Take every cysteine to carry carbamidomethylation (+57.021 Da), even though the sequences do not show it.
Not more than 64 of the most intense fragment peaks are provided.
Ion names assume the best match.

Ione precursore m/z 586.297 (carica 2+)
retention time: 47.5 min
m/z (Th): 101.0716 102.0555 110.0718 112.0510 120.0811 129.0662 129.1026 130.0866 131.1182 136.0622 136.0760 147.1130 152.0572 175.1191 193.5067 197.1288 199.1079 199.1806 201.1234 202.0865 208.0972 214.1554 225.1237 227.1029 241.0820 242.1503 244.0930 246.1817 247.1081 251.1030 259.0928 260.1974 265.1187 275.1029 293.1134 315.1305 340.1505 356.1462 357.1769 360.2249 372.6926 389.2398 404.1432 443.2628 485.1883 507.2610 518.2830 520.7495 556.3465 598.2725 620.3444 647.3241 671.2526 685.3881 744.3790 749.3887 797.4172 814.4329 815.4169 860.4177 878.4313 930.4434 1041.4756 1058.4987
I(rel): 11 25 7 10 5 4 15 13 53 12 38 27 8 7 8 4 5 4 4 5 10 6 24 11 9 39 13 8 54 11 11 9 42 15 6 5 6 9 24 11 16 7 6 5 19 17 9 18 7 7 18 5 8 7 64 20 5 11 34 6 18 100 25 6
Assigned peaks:
101.0716 imm. Q
102.0555 imm. E
129.1026 y(1)-H2O
130.0866 y(1)-NH3
147.1130 y(1)
199.1079 int PE-CO
214.1554 a(2)
225.1237 b(2)-NH3
227.1029 int PE
241.0820 int EE-H2O
242.1503 b(2)
244.0930 int QD
259.0928 int EE
260.1974 y(2)
315.1305 int QDA
340.1505 b(3)-NH3
356.1462 int PEE
357.1769 b(3)
372.6926 y(6)++
389.2398 y(3)
485.1883 int PEEQ[Deamidated]
507.2610 b(5)-H2O
518.2830 y(4)
520.7495 y(9)-H2O++
598.2725 int PEEQ[Deamidated]L
647.3241 y(5)
744.3790 y(6)
815.4169 y(7)
930.4434 y(8)
1041.4756 y(9)-NH3
1058.4987 y(9)
Sequences that fit:
  LQDAPEEQ[Deamidated]LK (99%)
Mods: deamidation on Q8 | Theoretical neutral mass: 1170.5768 Da | Explained intensity: 58% | Bonds covered: 9 of 9 | Organism: Homo sapiens

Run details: The analysed material came from Homo sapiens. The sample: material: saliva; clinical group: healthy; fraction: 3. Cleavage enzyme: trypsin. These are HCD spectra.